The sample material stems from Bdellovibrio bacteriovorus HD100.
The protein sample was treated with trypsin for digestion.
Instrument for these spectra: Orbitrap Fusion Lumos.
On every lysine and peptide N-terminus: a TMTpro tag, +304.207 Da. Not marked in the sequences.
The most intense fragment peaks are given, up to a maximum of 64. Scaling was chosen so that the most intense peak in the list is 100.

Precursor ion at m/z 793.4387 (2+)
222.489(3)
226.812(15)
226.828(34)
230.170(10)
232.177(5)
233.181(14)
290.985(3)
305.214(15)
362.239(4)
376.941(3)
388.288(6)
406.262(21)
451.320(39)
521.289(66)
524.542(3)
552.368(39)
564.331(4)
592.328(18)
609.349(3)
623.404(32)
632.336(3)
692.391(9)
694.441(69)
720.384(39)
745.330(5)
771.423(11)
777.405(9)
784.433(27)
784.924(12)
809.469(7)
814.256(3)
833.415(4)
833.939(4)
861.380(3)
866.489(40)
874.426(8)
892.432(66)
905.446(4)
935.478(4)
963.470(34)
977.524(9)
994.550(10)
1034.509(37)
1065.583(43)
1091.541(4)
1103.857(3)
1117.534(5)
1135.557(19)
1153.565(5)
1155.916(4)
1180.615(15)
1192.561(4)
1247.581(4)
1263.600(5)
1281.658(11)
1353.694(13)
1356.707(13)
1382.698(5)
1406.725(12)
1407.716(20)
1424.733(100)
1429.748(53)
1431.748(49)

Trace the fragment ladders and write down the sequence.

The precursor appears at m/z 793.4387 with charge 2+; its neutral mass is 1584.863 Da.

The y ions, taken from the C-terminus, build up from water plus a proton (19.018):
y1 451.320: +432.302 = K(+304.21)
y2 552.368: +101.048 = T
y3 623.404: +71.036 = A
y4 694.441: +71.037 = A
y5 809.469: +115.028 = D
y6 866.489: +57.020 = G
y7 994.550: +128.061 = Q
y8 1065.583: +71.033 = A
y9 1180.615: +115.032 = D
From the last y ion up to MH+: 405.26 = T with the terminal +304.21

Reading from the N-terminal end, the b series starts at a proton (1.007):
b1 406.262: +405.255 = T with the terminal +304.21
b2 521.289: +115.027 = D
b3 592.328: +71.039 = A
b4 720.384: +128.056 = Q
b5 777.405: +57.021 = G
b6 892.432: +115.027 = D
b7 963.470: +71.038 = A
b8 1034.509: +71.039 = A
b9 1135.557: +101.048 = T
Taking water and the last b ion from MH+ leaves 432.30 = K(+304.21)

Matched to TDAQGDAATK, 1584.860 Da calc.

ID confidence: 0.99
Assignments:
305.214,whole tag
406.262,b1
451.320,y1
521.289,b2
552.368,y2
564.331,a3
592.328,b3
623.404,y3
692.391,a4
694.441,y4
720.384,b4
777.405,b5
784.433,precursor-H2O++
784.924,precursor-NH3++
809.469,y5
866.489,y6
874.426,b6-H2O
892.432,b6
935.478,a7
963.470,b7
977.524,y7-NH3
994.550,y7
1034.509,b8
1065.583,y8
1117.534,b9-H2O
1135.557,b9
1180.615,y9